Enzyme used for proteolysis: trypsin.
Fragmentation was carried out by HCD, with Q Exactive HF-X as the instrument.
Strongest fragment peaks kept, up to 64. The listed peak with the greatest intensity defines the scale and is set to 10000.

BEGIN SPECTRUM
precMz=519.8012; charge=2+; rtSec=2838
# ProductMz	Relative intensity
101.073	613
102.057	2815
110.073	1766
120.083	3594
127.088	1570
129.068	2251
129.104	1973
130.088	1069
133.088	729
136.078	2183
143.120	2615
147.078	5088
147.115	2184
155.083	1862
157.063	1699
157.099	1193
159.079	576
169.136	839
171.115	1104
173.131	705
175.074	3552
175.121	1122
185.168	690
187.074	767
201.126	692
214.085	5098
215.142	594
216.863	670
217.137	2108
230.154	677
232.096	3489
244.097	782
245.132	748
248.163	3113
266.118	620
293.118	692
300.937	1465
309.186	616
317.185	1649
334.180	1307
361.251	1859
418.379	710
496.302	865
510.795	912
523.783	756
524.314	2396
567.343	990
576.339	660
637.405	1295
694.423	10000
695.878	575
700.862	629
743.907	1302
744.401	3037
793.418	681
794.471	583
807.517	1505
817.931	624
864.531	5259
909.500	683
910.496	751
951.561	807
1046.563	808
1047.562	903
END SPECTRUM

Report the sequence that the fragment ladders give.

The uncharged mass of the precursor at m/z 519.8012 (2+) is 1037.588 Da.

y ions, from the C-terminus, starting at water plus a proton (19.018):
y1 147.115: +128.097 = K
y2 248.163: +101.048 = T
y3 361.251: +113.088 = L/I
y4 524.314: +163.063 = Y
y5 637.405: +113.091 = L/I
y6 694.423: +57.018 = G
y8 864.531: +170.108 = tentatively A + V, or G + L/I, order unknown
y9 951.561: +87.030 = S
Difference between MH+ and the last y ion: 87.03 = S

b series, N-terminal end first, starting from the mass of a proton (1.007):
b2 175.074: +174.067 = possibly S + S
b3 232.096: +57.022 = G

b 232.096 plus y 694.423 differs from the neutral mass plus two protons by 113.08 = L/I

matched_peptide = SSGLGLYLTK; calculated_mass = 1037.576 Da. The masses do not tell L from I, so that choice is not read from the ladders.

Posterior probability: 99%
Annotation: y(1)-H2O = 129.10; y(1)-NH3 = 130.09; imm(Y) = 136.08; internal-GL-CO = 143.12; a(2) = 147.08; y(1) = 147.12; b(2)-H2O = 157.06; internal-GL = 171.12; b(2) = 175.07; b(3)-H2O = 214.09; internal-LT = 215.14; y(2)-H2O = 230.15; b(3) = 232.10; y(2) = 248.16; internal-GLY = 334.18; y(3) = 361.25; precursor-H2O^2 = 510.80; y(4) = 524.31; y(5) = 637.41; y(6) = 694.42; y(8) = 864.53; y(9) = 951.56
Probably co-isolated: VGEGPFPTELHDNIAAHIR/4 at m/z 519.02, with b(2) = 157.10; y(1) = 175.12; y(4) = 496.30; y(5) = 567.34; y(7) = 794.47; y(8) = 909.50; y(9) = 1046.56